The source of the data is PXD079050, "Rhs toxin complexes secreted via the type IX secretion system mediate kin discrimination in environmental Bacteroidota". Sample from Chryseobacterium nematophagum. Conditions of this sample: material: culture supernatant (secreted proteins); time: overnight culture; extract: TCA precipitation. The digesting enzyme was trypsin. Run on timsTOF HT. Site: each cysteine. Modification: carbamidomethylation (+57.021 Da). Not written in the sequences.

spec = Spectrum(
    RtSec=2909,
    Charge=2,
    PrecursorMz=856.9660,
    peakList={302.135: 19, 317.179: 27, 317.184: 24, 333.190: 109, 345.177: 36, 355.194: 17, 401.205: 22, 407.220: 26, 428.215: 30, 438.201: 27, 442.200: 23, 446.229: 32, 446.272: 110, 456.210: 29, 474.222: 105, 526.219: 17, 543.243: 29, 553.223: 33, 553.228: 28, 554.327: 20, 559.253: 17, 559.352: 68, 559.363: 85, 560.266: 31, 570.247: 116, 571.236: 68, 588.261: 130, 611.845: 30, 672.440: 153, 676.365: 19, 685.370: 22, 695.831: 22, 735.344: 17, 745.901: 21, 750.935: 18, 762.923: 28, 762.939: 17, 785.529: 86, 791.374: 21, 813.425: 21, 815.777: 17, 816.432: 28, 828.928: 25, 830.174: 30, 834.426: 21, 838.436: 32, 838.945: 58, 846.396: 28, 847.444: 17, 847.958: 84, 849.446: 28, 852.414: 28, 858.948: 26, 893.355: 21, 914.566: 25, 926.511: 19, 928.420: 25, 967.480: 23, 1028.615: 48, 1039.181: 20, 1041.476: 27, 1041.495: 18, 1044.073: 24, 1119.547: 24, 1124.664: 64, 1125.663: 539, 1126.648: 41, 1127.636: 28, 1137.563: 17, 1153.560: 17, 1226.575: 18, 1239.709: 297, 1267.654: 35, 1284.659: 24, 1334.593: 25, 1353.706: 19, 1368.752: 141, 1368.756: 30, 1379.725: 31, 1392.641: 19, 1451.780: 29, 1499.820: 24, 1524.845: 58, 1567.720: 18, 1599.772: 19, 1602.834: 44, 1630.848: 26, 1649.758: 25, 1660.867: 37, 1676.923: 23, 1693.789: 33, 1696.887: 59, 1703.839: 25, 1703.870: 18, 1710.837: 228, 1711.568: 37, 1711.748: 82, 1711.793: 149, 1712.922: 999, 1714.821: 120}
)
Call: STGVENPNEILLLASR (confidence 99%)
Modifications: none; Monoisotopic mass: 1711.9105 Da; Cleavages seen: 12 of 15; Protein: Thymidine kinase (tdk, A0A3M7TC34); Location: 71-86; Order not fixed by the main ion series: S1-T2, G3-V4, S15-R16
Peak identities:
317.18	a(4)
333.19	y(3)
345.18	b(4)
446.27	y(4)
456.21	b(5)-18
474.22	b(5)
554.33	y(10)-18^2
559.35	y(5)
560.27	a(6)
570.25	b(6)-18
571.24	b(6)-17
588.26	b(6)
611.85	y(11)-17^2
672.44	y(6)
676.37	y(12)-17^2
762.92	y(14)^2
785.53	y(7)
847.96	parent-18^2
914.57	y(8)
1028.62	y(9)
1041.48	b(10)
1125.66	y(10)
1239.71	y(11)
1267.65	b(12)
1368.75	y(12)
1451.78	b(14)
1524.85	y(14)
1712.92	parent